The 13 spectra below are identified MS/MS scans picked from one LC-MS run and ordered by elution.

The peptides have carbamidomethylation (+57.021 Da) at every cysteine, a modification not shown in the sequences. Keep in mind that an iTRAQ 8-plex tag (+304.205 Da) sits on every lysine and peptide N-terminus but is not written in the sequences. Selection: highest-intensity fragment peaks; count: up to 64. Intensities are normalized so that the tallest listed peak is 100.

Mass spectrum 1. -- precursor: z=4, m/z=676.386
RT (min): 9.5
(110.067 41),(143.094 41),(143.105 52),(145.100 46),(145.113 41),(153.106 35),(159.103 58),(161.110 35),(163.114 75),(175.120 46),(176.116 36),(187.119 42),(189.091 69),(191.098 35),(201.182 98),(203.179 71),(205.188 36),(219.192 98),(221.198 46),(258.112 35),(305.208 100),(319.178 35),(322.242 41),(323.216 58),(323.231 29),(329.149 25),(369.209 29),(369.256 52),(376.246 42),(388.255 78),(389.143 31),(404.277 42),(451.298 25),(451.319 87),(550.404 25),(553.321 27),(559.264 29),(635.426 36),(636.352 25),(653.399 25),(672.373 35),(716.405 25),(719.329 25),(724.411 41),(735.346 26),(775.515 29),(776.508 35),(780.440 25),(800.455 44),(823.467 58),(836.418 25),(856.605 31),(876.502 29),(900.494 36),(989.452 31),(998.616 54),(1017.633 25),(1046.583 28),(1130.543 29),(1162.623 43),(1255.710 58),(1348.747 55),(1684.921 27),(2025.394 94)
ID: KFNEQVSVGSNEPAKR
Reliability: near certain
Alternatives: none found
Fragment annotation: y(1) (175.120) | cleaved tag (305.208) | y(7)^3 (369.209) | b(1)^2 (369.256) | y(4)^2 (388.255) | y(7)^2 (553.321) | y(11)^2 (724.411) | y(4) (775.515) | b(3) (998.616) | y(8) (1162.623) | b(5) (1255.710) | y(10) (1348.747) | b(10) (1684.921)

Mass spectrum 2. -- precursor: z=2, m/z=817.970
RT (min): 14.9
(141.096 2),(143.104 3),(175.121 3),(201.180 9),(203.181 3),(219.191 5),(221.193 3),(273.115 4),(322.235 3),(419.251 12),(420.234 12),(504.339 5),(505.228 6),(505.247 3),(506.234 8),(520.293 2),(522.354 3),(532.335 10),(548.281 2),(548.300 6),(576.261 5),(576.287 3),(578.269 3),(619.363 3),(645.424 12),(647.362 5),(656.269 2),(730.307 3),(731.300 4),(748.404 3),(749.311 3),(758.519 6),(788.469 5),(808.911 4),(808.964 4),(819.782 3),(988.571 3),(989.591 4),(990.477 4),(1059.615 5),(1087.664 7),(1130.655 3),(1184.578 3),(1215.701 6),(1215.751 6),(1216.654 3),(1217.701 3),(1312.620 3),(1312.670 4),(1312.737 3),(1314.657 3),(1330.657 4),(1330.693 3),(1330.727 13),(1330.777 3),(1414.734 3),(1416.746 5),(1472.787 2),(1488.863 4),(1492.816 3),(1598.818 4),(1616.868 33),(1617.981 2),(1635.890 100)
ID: DQVTVTQVTIAR
Reliability: very likely
Alternatives: none found
Fragment annotation: y(1) (175.121) | b(1) (420.234) | a(2) (520.293) | b(2) (548.300) | a(3) (619.363) | b(3) (647.362) | b(4) (748.404) | y(7) (788.469) | p-H2O^2 (808.964) | y(9) (988.571) | y(10) (1087.664) | y(11) (1215.701)

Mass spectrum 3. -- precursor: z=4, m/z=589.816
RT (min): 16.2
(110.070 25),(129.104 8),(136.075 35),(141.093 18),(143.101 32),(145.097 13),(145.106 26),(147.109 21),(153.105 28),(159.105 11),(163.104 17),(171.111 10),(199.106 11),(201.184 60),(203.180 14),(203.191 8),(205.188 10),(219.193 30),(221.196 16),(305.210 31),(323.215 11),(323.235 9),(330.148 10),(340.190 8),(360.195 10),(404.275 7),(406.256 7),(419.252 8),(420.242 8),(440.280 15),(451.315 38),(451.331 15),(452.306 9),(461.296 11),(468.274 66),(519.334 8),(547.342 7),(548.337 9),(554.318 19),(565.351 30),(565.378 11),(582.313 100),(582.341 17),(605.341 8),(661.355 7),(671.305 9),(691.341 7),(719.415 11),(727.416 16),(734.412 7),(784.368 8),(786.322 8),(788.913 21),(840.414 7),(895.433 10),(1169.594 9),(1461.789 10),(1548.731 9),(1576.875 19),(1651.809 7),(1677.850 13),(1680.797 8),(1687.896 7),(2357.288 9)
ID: YNPTDCQRPELLNK
Reliability: very likely
Alternatives: none found
Fragment annotation: immonium Y (136.075) | cleaved tag (305.210) | a(1) (440.280) | y(1) (451.315) | b(1) (468.274) | y(2)-H2O (547.342) | y(2)-NH3 (548.337) | a(2) (554.318) | y(2) (565.351) | b(2) (582.313) | b(3)-H2O (661.355) | y(10)^2 (788.913) | b(5) (895.433) | y(9) (1461.789) | y(11) (1677.850)

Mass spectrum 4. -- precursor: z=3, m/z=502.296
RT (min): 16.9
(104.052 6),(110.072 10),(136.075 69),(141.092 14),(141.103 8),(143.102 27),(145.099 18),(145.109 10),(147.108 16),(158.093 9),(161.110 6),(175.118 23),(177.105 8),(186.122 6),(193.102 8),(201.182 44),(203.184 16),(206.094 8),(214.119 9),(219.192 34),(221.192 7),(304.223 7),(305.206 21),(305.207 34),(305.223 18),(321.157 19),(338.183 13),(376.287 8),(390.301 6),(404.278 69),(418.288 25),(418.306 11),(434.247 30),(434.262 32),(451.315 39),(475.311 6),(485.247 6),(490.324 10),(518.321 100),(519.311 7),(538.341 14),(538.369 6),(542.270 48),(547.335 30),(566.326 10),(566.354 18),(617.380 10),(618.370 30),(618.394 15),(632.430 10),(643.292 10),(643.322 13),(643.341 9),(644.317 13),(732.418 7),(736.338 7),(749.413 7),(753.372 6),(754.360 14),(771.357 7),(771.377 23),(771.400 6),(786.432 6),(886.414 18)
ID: ITISGYDK
Reliability: very likely
Alternatives: none found
Fragment annotation: immonium Y (136.075) | a(1) (390.301) | y(1) (451.315) | y(2) (566.354) | b(3) (632.430) | y(4) (786.432)
Apparently also in the isolation window: VNVDQTGFYR, 3+, precursor 501.60. Ions: y(1) (175.118) | y(2) (338.183) | y(3) (485.247) | b(2) (518.321) | y(4) (542.270) | y(5) (643.322) | b(4) (732.418) | y(6) (771.377)

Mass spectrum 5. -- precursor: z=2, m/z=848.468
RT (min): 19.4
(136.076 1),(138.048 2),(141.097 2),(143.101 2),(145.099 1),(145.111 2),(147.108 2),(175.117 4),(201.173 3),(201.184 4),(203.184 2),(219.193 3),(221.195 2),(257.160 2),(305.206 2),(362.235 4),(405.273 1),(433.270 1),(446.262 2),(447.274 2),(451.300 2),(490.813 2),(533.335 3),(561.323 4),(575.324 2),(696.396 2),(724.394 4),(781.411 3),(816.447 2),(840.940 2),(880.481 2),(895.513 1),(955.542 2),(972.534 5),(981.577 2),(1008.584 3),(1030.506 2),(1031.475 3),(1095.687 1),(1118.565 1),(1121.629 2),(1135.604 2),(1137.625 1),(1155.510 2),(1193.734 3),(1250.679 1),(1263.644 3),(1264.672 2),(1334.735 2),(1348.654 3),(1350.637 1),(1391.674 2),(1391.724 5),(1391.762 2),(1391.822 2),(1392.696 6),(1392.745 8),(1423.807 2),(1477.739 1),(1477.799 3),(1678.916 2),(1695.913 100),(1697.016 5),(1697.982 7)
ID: GAQYGVQIETAVR
Reliability: near certain
Alternatives: none found
Fragment annotation: immonium Y (136.076) | y(1) (175.117) | y(2)-NH3 (257.160) | b(1) (362.235) | a(2) (405.273) | b(2) (433.270) | a(3) (533.335) | b(3) (561.323) | y(5) (575.324) | a(4) (696.396) | b(4) (724.394) | b(5) (781.411) | y(7) (816.447) | b(6) (880.481) | y(9) (972.534) | y(10)-NH3 (1118.565) | b(8) (1121.629) | y(10) (1135.604) | b(9) (1250.679)

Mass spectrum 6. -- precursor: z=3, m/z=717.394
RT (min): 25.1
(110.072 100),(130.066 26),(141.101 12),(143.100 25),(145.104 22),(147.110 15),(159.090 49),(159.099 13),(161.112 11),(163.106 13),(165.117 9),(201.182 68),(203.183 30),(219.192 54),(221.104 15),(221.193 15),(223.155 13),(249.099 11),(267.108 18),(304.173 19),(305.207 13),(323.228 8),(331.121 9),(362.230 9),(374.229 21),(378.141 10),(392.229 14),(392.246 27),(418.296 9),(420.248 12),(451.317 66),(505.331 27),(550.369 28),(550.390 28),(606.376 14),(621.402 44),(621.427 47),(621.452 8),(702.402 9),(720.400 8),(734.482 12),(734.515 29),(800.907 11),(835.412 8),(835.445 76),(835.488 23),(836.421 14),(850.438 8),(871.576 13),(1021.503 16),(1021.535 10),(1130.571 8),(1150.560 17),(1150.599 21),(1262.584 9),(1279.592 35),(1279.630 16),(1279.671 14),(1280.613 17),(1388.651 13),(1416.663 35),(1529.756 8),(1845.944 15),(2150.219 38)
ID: SLTNDWEEHLAVK
Reliability: near certain
Alternatives: none found
Fragment annotation: immonium H (110.072) | immonium W (159.090) | EH-H2O internal (249.099) | EH internal (267.108) | b(1) (392.246) | y(1) (451.317) | b(2) (505.331) | y(2) (550.390) | b(3) (606.376) | y(3) (621.427) | b(4)-H2O (702.402) | y(4) (734.515) | b(11)^2 (800.907) | b(5) (835.445) | b(12)^2 (850.438) | y(5) (871.576) | b(6) (1021.535) | b(7) (1150.560) | b(8)-NH3 (1262.584) | b(8) (1279.592) | b(9) (1416.663) | b(10) (1529.756)

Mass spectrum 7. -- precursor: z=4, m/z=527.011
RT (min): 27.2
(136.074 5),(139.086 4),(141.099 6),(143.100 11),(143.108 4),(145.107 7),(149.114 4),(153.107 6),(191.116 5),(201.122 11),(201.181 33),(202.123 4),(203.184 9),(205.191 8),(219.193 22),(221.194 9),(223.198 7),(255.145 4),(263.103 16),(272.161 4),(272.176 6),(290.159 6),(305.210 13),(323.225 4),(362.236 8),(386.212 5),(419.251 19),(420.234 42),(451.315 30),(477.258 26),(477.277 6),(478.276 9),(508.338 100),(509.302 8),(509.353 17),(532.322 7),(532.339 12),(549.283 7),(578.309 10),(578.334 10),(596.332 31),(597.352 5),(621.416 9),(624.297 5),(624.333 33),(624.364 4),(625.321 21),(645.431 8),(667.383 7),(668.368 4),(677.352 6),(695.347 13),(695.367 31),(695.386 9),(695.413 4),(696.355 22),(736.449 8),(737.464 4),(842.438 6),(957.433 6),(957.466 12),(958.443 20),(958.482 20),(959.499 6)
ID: GFSVSTVGEEMQYNPR
Reliability: very likely
Alternatives: none found
Fragment annotation: immonium Y (136.074) | y(2)-NH3 (255.145) | y(2) (272.176) | b(1) (362.236) | y(3) (386.212) | b(2) (509.302) | y(4) (549.283) | b(3)-H2O (578.334) | b(3) (596.332) | y(5) (677.352) | b(4) (695.413)

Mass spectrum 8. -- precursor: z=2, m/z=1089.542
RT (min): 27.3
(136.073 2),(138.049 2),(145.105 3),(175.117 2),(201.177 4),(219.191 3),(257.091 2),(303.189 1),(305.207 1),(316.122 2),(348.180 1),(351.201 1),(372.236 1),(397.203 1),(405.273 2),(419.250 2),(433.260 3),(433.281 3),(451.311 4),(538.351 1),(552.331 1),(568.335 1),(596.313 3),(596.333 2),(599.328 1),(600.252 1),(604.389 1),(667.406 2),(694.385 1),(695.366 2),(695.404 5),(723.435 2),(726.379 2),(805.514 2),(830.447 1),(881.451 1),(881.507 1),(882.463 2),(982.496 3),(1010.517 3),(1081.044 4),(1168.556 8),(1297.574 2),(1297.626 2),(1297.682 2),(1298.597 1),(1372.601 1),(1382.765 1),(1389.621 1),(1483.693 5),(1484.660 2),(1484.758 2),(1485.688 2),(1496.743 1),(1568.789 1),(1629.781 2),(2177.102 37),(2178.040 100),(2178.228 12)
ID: QYVWEGEANASSYTIR
Reliability: very likely
Alternatives: none found
Fragment annotation: immonium Y (136.073) | y(1) (175.117) | a(1) (405.273) | a(2) (568.335) | b(2) (596.333) | a(3) (667.406) | b(3) (695.404) | y(6) (726.379) | y(9) (982.496) | b(5) (1010.517) | p-NH3^2 (1081.044) | y(11) (1168.556) | y(12) (1297.626) | y(13) (1483.693)

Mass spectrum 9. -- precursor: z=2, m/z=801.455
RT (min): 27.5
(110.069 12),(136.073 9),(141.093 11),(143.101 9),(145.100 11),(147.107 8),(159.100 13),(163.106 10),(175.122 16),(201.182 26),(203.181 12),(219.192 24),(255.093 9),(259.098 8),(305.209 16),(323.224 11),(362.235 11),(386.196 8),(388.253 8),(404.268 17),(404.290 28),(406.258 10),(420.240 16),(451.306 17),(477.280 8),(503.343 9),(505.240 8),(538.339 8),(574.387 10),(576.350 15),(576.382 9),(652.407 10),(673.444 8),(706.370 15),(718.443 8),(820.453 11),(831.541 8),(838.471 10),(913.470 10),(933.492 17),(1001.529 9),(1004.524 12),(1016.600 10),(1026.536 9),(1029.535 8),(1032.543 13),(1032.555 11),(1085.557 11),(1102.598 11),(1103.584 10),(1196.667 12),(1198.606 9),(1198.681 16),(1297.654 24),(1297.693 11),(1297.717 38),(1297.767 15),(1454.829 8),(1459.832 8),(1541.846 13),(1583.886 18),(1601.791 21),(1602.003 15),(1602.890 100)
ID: TAVLAAANPAWGR
Reliability: very likely
Alternatives: none found
Fragment annotation: y(1) (175.122) | cleaved tag (305.209) | y(7)^2 (386.196) | b(1) (406.258) | y(9) (913.470) | b(8) (1016.600) | y(10) (1026.536) | y(12) (1196.667)

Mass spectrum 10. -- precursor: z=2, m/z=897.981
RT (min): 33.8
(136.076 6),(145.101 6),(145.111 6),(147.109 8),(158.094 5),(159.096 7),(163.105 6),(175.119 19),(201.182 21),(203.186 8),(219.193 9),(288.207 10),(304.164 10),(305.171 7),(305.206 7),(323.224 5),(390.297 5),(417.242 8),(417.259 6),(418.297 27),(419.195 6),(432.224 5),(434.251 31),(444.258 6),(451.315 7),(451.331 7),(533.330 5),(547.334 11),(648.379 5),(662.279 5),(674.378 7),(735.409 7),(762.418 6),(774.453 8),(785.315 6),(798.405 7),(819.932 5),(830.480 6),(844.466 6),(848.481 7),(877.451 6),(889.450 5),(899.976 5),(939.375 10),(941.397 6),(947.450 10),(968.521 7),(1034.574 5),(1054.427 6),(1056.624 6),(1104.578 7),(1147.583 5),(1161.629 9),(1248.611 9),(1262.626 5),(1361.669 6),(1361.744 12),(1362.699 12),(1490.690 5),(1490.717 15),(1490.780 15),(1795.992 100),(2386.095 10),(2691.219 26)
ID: EITSIWQTDELR
Reliability: near certain
Alternatives: none found
Fragment annotation: y(1)-NH3 (158.094) | y(1) (175.119) | y(3) (417.242) | b(1) (434.251) | b(2) (547.334) | b(3) (648.379) | b(4) (735.409) | b(5)-H2O (830.480) | y(7) (947.450) | b(6) (1034.574) | y(10) (1248.611) | b(9)-NH3 (1361.669) | b(10)-NH3 (1490.717)

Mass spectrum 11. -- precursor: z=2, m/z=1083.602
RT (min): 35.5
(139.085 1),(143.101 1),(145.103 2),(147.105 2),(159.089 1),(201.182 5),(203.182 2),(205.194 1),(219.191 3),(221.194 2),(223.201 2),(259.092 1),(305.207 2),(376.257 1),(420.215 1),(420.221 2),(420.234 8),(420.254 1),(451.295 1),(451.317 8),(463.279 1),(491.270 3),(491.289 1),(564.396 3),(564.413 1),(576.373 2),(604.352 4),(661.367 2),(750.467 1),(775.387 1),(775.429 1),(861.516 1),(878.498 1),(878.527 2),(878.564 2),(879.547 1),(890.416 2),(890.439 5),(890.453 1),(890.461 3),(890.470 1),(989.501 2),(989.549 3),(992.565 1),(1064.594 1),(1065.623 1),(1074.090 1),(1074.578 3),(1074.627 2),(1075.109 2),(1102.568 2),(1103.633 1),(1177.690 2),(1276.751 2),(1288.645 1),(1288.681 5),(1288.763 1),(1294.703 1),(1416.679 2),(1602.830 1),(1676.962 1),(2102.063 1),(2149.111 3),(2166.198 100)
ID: DALGNDVLADQWLK
Reliability: near certain
Alternatives: none found
Fragment annotation: immonium W (159.089) | b(1) (420.234) | y(1) (451.317) | a(2) (463.279) | b(2) (491.270) | y(2) (564.396) | a(3) (576.373) | b(3) (604.352) | b(4) (661.367) | y(3) (750.467) | b(5) (775.429) | y(4)-NH3 (861.516) | y(4) (878.527) | b(6) (890.453) | b(7) (989.501) | y(6) (1064.594) | p-H2O^2 (1074.578) | p-NH3^2 (1075.109) | y(7) (1177.690) | y(8) (1276.751) | b(10) (1288.681) | b(12) (1602.830)

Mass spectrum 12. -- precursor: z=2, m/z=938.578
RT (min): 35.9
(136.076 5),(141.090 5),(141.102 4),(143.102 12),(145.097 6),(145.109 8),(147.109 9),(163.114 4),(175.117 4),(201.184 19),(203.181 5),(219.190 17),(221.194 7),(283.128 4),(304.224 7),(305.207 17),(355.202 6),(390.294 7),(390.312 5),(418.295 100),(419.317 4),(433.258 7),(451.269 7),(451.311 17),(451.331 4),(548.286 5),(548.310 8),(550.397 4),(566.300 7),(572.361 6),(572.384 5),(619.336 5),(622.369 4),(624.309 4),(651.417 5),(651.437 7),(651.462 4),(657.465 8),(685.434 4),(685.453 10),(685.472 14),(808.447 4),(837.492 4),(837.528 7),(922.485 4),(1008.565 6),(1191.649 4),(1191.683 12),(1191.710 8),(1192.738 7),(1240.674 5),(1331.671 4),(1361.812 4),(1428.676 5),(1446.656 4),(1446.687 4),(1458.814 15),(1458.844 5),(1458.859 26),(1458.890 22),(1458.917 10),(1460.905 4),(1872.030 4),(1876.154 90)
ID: LPGIPSAVWTVK
Reliability: near certain
Alternatives: none found
Fragment annotation: a(1) (390.294) | b(1) (418.295) | y(1) (451.311) | y(2) (550.397) | b(3) (572.361) | y(3) (651.437) | b(4) (685.453) | y(4) (837.528) | y(8) (1191.710) | y(10) (1361.812) | y(11) (1458.859) | p (1876.154)

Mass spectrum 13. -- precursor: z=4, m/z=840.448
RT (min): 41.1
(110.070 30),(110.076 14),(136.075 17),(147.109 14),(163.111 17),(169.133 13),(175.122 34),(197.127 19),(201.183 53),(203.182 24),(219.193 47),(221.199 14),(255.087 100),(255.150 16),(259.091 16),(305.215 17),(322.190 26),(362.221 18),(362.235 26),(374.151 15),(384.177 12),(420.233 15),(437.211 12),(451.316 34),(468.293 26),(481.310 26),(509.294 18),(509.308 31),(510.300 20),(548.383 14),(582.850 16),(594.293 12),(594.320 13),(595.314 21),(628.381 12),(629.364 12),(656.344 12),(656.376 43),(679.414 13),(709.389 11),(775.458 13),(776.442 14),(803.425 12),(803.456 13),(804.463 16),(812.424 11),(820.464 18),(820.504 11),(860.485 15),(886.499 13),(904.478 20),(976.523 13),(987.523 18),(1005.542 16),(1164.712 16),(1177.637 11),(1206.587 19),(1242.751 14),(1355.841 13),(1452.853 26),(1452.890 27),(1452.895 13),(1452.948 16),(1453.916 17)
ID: GFFFTTSGGLSSFEHPLNEVKPVPR
Reliability: near certain
Alternatives: none found
Fragment annotation: immonium H (110.070) | y(1) (175.122) | cleaved tag (305.215) | b(1) (362.235) | y(4) (468.293) | a(2) (481.310) | b(2) (509.308) | a(3) (628.381) | b(3) (656.376) | b(4) (803.425) | b(5) (904.478) | b(6)-H2O (987.523) | b(6) (1005.542) | y(19)^2 (1177.637) | b(9) (1206.587) | y(8) (1242.751) | y(9) (1355.841) | y(10) (1452.890)

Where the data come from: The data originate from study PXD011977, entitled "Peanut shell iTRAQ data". Sample origin: Arachis hypogaea. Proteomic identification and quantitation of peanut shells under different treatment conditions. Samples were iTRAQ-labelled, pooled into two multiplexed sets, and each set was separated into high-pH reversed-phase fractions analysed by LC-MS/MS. Experimental condition: run type: fraction series; material: shell; extract: high-pH reversed-phase peptide fraction; itraq channels: mixed treatment conditions. Digestion was done with trypsin. Note that the instrument was TripleTOF 5600.